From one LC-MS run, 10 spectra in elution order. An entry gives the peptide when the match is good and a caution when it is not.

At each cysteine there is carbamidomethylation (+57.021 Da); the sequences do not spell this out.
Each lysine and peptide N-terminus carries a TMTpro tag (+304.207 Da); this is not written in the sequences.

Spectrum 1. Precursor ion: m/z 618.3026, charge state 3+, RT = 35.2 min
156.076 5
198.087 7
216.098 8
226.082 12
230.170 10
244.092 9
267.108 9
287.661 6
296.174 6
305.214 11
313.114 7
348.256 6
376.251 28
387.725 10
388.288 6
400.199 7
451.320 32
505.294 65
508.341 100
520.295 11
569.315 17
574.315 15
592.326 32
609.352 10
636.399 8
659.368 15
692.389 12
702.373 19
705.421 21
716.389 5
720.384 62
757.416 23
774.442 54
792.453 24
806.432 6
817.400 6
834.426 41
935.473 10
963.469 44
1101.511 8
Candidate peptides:
* AESQNESS(ph)QGK | 95%
* AESQNES(ph)SQGK | 5%
The fragments leave the site open.
Modifications: phosphorylation on S8
Bond coverage: 9 of 10
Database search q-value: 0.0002
Organism: Mus musculus
Neutral mass: 1851.886 Da
Peak labels (best match): 198.087 is internal SQ-H2O; 216.098 is internal SQ; 226.082 is internal NE-H2O; 244.092 is internal NE; 305.214 is intact tag; 348.256 is a1+; 376.251 is b1+; 451.320 is y1+; 505.294 is b2+; 508.341 is y2+; 574.315 is b3-H2O+; 592.326 is b3+; 636.399 is y3+; 692.389 is a4+; 702.373 is b4-H2O+; 705.421 is y4-H3PO4+; 720.384 is b4+; 792.453 is y5-H3PO4+; 806.432 is a5+; 817.400 is b5-NH3+; 834.426 is b5+; 935.473 is a6+; 963.469 is b6+

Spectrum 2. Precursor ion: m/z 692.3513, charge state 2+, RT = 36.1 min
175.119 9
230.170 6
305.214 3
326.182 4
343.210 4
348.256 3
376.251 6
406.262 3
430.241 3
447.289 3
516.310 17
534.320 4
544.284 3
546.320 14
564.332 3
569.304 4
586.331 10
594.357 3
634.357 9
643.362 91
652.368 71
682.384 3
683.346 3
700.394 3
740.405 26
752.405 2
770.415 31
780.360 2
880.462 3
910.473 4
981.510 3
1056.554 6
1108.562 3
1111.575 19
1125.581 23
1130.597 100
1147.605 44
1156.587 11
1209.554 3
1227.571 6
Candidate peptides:
* TAS(ph)PVNSPAR | 98%
Modifications: phosphorylation on S3
Bond coverage: 6 of 9
Organism: Mus musculus
Neutral mass: 1382.688 Da
Peak labels: 175.119 is y1+; 305.214 is intact tag; 326.182 is y3-NH3+; 343.210 is y3+; 406.262 is b1+; 430.241 is y4+; 544.284 is y5+; 546.320 is b3-H3PO4+; 683.346 is parent-H2O++; 740.405 is y7+; 880.462 is y9-H3PO4+

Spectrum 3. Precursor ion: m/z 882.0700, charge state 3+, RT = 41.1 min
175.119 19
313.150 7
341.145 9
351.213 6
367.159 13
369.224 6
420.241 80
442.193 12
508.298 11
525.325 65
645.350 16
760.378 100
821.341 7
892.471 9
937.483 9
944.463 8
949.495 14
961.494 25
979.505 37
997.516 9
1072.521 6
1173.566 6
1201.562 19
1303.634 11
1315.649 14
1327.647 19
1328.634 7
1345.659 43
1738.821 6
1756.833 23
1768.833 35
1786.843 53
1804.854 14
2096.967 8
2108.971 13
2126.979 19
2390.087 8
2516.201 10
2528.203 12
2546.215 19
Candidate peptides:
* DPQDPSQEPGPDSPGGSS(ph)PPRR | 75%
* DPQDPSQEPGPDSPGGS(ph)SPPRR | 10%
The fragments leave the site open.
Neutral mass: 2643.188 Da
Peak labels (best match): 175.119 is y1+; 313.150 is internal PSQ; 341.145 is internal PQD; 351.213 is internal PPR; 367.159 is internal PGPD; 420.241 is b1+; 442.193 is internal PSQE; 508.298 is y4-NH3+; 525.325 is y4+; 645.350 is b3+; 760.378 is b4+; 892.471 is y9-H3PO4+; 944.463 is b6+; 979.505 is y10-H3PO4+; 1072.521 is b7+; 1173.566 is a8+; 1201.562 is b8+; 1345.659 is y14-H3PO4+; 1786.843 is y18-H3PO4+; 2126.979 is y21-H3PO4+

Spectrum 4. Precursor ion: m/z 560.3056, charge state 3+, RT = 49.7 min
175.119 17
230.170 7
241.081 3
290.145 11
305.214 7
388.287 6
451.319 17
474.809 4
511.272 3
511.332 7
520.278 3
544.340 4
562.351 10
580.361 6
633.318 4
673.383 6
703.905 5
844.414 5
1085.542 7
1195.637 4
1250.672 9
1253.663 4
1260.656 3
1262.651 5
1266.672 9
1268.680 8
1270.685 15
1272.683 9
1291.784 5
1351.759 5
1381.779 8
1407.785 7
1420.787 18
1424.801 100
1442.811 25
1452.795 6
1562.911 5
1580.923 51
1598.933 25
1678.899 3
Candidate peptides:
* KAAS(ph)LTEDR | 90%
Modifications: phosphorylation on S4
Bond coverage: 3 of 8
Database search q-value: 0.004
Organism: Mus musculus
Neutral mass: 1677.895 Da
Peak labels: 175.119 is y1+; 290.145 is y2+; 305.214 is intact tag; 474.809 is b4-H3PO4++; 633.318 is y5+; 703.905 is b8-H3PO4++; 844.414 is y8-H3PO4+; 1291.784 is b7-H3PO4+; 1678.899 is parent+

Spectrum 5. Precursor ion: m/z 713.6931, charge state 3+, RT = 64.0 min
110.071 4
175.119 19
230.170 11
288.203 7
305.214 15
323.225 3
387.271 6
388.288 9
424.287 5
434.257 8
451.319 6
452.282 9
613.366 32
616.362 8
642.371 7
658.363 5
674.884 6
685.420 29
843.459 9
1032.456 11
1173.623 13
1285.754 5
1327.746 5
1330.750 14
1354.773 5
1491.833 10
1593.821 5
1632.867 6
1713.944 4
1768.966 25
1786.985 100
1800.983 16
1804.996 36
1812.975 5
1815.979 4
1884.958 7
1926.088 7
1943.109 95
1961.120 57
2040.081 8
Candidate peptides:
* FHS(ph)GNKS(ph)PEVLR | 90%
Modifications: phosphorylation on S3 and phosphorylation on S7
Bond coverage: 5 of 11
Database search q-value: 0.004
Organism: Mus musculus
Neutral mass: 2138.057 Da
Peak labels: 110.071 is imm(H); 175.119 is y1+; 288.203 is y2+; 305.214 is intact tag; 387.271 is y3+; 424.287 is a1+; 452.282 is b1+; 613.366 is y5+; 658.363 is b3-H3PO4+; 1285.754 is y9-H3PO4+

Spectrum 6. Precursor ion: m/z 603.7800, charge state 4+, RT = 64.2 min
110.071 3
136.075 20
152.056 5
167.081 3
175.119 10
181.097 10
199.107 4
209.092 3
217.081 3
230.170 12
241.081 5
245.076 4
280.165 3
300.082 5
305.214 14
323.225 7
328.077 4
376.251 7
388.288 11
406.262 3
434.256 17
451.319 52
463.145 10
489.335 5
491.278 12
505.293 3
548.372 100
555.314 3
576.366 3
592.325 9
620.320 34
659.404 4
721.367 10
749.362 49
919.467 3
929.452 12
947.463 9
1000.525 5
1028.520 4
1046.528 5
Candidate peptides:
* EGEEPTVYS(ph)DDEEPK | 75%
* EGEEPTVY(ph)SDDEEPK | 20%
The fragments leave the site open.
Organism: Mus musculus
Neutral mass: 2411.091 Da
Peak labels (best match): 136.075 is imm(Y); 181.097 is internal PT-H2O; 199.107 is internal PT; 217.081 is internal DE-CO; 245.076 is internal DE; 305.214 is intact tag; 406.262 is a1+; 434.256 is b1+; 451.319 is y1+; 491.278 is b2+; 548.372 is y2+; 592.325 is a3+; 620.320 is b3+; 659.404 is y3-H2O+; 721.367 is a4+; 749.362 is b4+; 919.467 is a6+; 929.452 is b6-H2O+; 947.463 is b6+; 1028.520 is b7-H2O+; 1046.528 is b7+

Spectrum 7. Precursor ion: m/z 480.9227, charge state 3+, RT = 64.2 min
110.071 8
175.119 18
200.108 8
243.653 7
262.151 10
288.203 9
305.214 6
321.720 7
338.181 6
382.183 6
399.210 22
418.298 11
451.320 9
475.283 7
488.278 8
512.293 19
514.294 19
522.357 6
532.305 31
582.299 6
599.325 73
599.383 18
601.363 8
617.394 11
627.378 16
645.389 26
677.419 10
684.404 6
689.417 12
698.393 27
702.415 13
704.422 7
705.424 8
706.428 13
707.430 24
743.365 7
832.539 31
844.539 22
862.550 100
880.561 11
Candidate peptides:
* T(ph)SGLVSLHSR | 50%
* TS(ph)GLVSLHSR | 50%
The fragments leave the site open.
Organism: Mus musculus
Neutral mass: 1439.746 Da
Peak labels (best match): 110.071 is imm(H); 175.119 is y1+; 200.108 is y3++; 262.151 is y2+; 305.214 is intact tag; 338.181 is internal SLH; 382.183 is y3-NH3+; 399.210 is y3+; 475.283 is b2-H3PO4+; 512.293 is y4+; 532.305 is b3-H3PO4+; 582.299 is y5-NH3+; 599.325 is y5+; 645.389 is b4-H3PO4+; 698.393 is y6+; 743.365 is b4+

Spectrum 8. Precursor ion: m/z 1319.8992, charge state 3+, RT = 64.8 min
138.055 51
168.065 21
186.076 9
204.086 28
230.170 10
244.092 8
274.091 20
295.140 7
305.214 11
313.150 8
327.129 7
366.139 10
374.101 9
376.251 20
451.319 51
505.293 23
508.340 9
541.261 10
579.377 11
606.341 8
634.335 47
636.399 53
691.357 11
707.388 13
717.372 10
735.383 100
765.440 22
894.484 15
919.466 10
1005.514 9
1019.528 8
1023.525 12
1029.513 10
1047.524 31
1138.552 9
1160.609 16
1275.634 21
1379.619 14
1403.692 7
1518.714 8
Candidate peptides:
* AEETPSQLDQDTQVQDM(ox)DEGS(ph)DDEEEGQK | 95%
Modifications: oxidation on M17 and phosphorylation on S21
Bond coverage: 17 of 28
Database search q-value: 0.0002
Organism: Mus musculus
Neutral mass: 3956.676 Da
Peak labels: 244.092 is internal DQ; 295.140 is internal PSQ-H2O; 305.214 is intact tag; 313.150 is internal PSQ; 376.251 is b1+; 451.319 is y1+; 505.293 is b2+; 541.261 is internal PSQLD; 579.377 is y2+; 606.341 is a3+; 634.335 is b3+; 636.399 is y3+; 707.388 is a4+; 717.372 is b4-H2O+; 735.383 is b4+; 765.440 is y4+; 894.484 is y5+; 919.466 is b6+; 1005.514 is y6-H2O+; 1019.528 is a7+; 1023.525 is y6+; 1029.513 is b7-H2O+; 1047.524 is b7+; 1138.552 is y7+; 1160.609 is b8+; 1275.634 is b9+; 1379.619 is y10-H3PO4+; 1403.692 is b10+; 1518.714 is b11+

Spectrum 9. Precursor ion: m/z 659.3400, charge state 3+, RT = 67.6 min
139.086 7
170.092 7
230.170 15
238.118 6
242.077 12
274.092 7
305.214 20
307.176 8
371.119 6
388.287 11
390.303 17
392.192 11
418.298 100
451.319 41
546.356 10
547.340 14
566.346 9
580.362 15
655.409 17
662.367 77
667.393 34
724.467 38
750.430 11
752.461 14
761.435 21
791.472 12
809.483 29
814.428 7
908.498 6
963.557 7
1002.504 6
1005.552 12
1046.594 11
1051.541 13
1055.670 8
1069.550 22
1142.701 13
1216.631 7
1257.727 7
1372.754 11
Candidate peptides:
* LPAS(ph)PGPGTM(ox)SEK | 99%
Modifications: phosphorylation on S4 and oxidation on M10
Bond coverage: 6 of 12
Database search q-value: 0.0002
Organism: Mus musculus
Neutral mass: 1974.998 Da
Peak labels: 305.214 is intact tag; 390.303 is a1+; 418.298 is b1+; 451.319 is y1+; 580.362 is y2+; 655.409 is b4-H3PO4+; 667.393 is y3+; 750.430 is y4-CH4SO+; 752.461 is b5-H3PO4+; 809.483 is b6-H3PO4+; 814.428 is y4+; 908.498 is y6-CH4SO+; 963.557 is b8-H3PO4+; 1005.552 is y7-CH4SO+; 1051.541 is y7-H2O+; 1069.550 is y7+

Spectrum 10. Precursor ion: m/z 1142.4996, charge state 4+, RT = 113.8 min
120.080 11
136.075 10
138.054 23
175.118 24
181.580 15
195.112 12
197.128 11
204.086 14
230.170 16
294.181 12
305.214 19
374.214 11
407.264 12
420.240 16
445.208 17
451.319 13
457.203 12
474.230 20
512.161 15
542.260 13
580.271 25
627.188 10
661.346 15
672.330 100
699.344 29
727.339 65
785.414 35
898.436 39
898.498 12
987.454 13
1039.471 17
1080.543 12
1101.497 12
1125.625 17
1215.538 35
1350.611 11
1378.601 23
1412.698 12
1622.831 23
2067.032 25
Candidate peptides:
* DCFPYNNYPDS(ph)DDDTEAPPPYSPIGDDVQLLPTPSDR | 40%
* DCFPYNNYPDSDDDTEAPPPYS(ph)PIGDDVQLLPTPSDR | 25%
* DCFPYNNYPDSDDDT(ph)EAPPPYSPIGDDVQLLPTPSDR | 20%
The fragments leave the site open.
Organism: Mus musculus
Neutral mass: 4565.969 Da
Peak labels (best match): 120.080 is imm(F); 136.075 is imm(Y); 175.118 is y1+; 195.112 is internal PP; 305.214 is intact tag; 420.240 is b1+; 445.208 is internal PPYS; 457.203 is y4-NH3+; 474.230 is y4+; 542.260 is internal PPPYS; 580.271 is b2+; 672.330 is y6+; 699.344 is a3+; 727.339 is b3+; 785.414 is y7+; 898.498 is y8+; 987.454 is b5+; 1101.497 is b6+; 1125.625 is y10+; 1215.538 is b7+; 1350.611 is a8+; 1378.601 is b8+; 1412.698 is y13+; 1622.831 is y15+; 2067.032 is y19+

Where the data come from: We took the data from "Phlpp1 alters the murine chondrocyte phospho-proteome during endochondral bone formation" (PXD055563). The sample analysed here came from Mus musculus. The sample: material: chondrocytes; extract: phosphopeptide enriched (Fe-NTA); fraction: 11. Proteins were digested with trypsin. Analysis was carried out on Orbitrap Fusion Lumos.